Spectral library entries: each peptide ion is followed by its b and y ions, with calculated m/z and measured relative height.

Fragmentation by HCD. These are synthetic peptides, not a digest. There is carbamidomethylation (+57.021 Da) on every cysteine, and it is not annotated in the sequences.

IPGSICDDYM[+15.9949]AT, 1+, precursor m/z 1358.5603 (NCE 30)
211.144 : 13 "b2"
268.166 : 5 "b3"
338.138 : 13 "y3"
355.198 : 72 "b4"
468.282 : 33 "b5"
501.201 : 4 "y4"
628.312 : 23 "b6"
743.339 : 52 "b7"
858.366 : 100 "b8"
891.286 : 14 "y7"
1021.430 : 55 "b9"
1148.423 : 5 "y10"
1168.465 : 27 "b10"
1239.502 : 23 "b11"
1245.476 : 74 "y11"

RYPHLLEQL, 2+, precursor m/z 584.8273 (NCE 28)
132.102 : 5 "y1"
260.160 : 23 "y2"
277.645 : 13 "b4^2"
320.172 : 11 "b2"
334.187 : 46 "b5^2"
389.203 : 8 "y3"
390.729 : 31 "b6^2"
417.224 : 2 "b3"
455.251 : 79 "b7^2"
502.287 : 5 "y4"
519.280 : 100 "b8^2"
554.283 : 38 "b4"
615.371 : 3 "y5"
667.367 : 38 "b5"
780.452 : 49 "b6"
849.483 : 7 "y7"
909.494 : 59 "b7"
1037.553 : 6 "b8"

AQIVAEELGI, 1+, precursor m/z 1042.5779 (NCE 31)
189.123 : 5 "y2"
200.103 : 78 "b2"
302.207 : 4 "y3"
313.187 : 100 "b3"
412.255 : 42 "b4"
483.293 : 20 "b5"
612.335 : 27 "b6"
741.378 : 35 "b7"
854.462 : 4 "b8"

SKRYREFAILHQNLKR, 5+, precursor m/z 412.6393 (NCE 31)
175.119 : 26 "y1"
208.653 : 2 "y3^2"
265.824 : 15 "y6^3"
274.152 : 1 "b6^3"
303.214 : 15 "y2"
303.519 : 5 "y7^3"
323.175 : 3 "b7^3"
329.703 : 5 "y5^2"
346.204 : 2 "b5^2"
346.854 : 5 "b8^3"
398.233 : 100 "y6^2"
410.725 : 9 "b6^2"
416.298 : 5 "y3"
454.775 : 28 "y7^2"
467.930 : 2 "b11^3"
484.259 : 19 "b7^2"
510.616 : 4 "b12^3"
519.778 : 80 "b8^2"
530.341 : 20 "y4"
548.630 : 4 "b13^3"
563.318 : 11 "y13^3"
576.320 : 40 "b9^2"
632.862 : 15 "b10^2"
658.399 : 34 "y5"
701.391 : 7 "b11^2"
795.458 : 3 "y6"
1038.548 : 1 "b8"

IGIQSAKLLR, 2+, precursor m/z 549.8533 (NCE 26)
171.113 : 8 "b2"
175.119 : 13 "y1"
284.197 : 11 "b3"
288.203 : 6 "y2"
401.287 : 10 "y3"
408.259 : 33 "y7^2"
412.255 : 11 "b4"
464.801 : 51 "y8^2"
493.311 : 100 "y9^2"
499.287 : 4 "b5"
529.382 : 14 "y4"
570.325 : 3 "b6"
600.419 : 18 "y5"
687.451 : 63 "y6"
698.420 : 2 "b7"
811.504 : 4 "b8"
815.510 : 56 "y7"
924.588 : 8 "b9"
928.594 : 5 "y8"
985.615 : 11 "y9"

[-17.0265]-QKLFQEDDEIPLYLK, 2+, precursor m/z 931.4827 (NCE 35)
147.113 : 29 "y1"
240.134 : 39 "b2"
260.197 : 33 "y2"
353.218 : 44 "b3"
423.260 : 37 "y3"
500.287 : 18 "b4"
536.344 : 6 "y4"
558.746 : 1 "b9^2"
628.345 : 5 "b5"
633.397 : 100 "y5"
746.481 : 7 "y6"
757.388 : 3 "b6"
872.415 : 4 "b7"
875.524 : 4 "y7"
987.442 : 5 "b8"
1105.578 : 7 "y9"
1116.484 : 11 "b9"
1229.568 : 13 "b10"
1234.620 : 10 "y10"
1326.621 : 2 "b11"
1362.679 : 4 "y11"
1439.705 : 4 "b12"
1509.747 : 3 "y12"